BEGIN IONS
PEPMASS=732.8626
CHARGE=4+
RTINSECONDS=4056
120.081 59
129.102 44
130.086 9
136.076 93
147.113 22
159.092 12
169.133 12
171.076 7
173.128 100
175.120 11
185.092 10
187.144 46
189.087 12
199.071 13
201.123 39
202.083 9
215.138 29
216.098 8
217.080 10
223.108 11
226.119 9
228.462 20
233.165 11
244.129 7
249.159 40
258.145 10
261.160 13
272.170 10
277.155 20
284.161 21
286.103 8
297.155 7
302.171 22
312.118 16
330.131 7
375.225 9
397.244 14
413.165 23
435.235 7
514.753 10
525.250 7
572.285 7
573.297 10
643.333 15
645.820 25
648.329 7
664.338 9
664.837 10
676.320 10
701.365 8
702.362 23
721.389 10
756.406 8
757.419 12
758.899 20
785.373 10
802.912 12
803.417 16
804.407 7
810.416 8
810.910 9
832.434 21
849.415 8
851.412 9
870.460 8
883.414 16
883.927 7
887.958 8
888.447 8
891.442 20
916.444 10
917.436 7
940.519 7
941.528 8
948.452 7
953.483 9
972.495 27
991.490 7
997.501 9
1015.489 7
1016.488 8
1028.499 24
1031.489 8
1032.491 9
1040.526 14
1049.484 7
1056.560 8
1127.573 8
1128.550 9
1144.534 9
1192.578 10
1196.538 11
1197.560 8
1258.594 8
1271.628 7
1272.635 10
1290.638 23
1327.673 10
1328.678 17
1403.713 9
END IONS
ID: SITLMSSESSNQFLIYVHSKGEDVEK
Certainty: 99%
Chemical formula: C127H202N32O45S
Theoretical neutral mass: 2927.4223 Da
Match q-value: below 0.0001
Source protein: E3 ubiquitin-protein ligase SHPRH (SHPRH, Q149N8)
Species: Homo sapiens
Measured neutral mass: 2927.421 Da
Ion assignments: {"147.113": "y_1 +K", "375.225": "y_3 +VE", "676.320": "y_6 +GED", "804.407": "y_7 +K", "891.442": "y_8 +S", "1028.499": "y_9 +H", "514.753": "y_9++", "1127.573": "y_10 +V", "1290.638": "y_11 +Y", "645.820": "y_11++", "1403.713": "y_12 +I", "702.362": "y_12++", "758.899": "y_13++ +L", "832.434": "y_14++ +F", "953.483": "y_16++ +NQ", "1040.526": "y_18++ +SS", "201.123": "b_2 +SI", "302.171": "b_3 +T", "849.415": "b_8", "129.102": "y_1-H2O", "130.086": "y_1-NH3", "258.145": "y_2-H2O", "1272.635": "y_11-H2O", "887.958": "y_15-NH3++", "284.161": "b_3-H2O", "397.244": "b_4-H2O", "173.128": "a_2", "187.144": "int. IT-CO", "189.087": "int. SE-CO", "199.071": "int. SE-H2O", "202.083": "int. SN", "215.138": "int. IT", "217.080": "int. SE", "233.165": "int. FL-CO", "249.159": "int. IY-CO", "261.160": "int. FL", "277.155": "int. IY", "120.081": "Imm-F", "136.076": "Imm-Y"}

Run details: The sample was taken from Homo sapiens. Sample details: strain: HEK-293T; material: nuclear extract; extract: mNeonGreen-Trap immunoprecipitation. The proteins underwent trypsin digestion. Measured on Orbitrap Exploris 480 (HCD).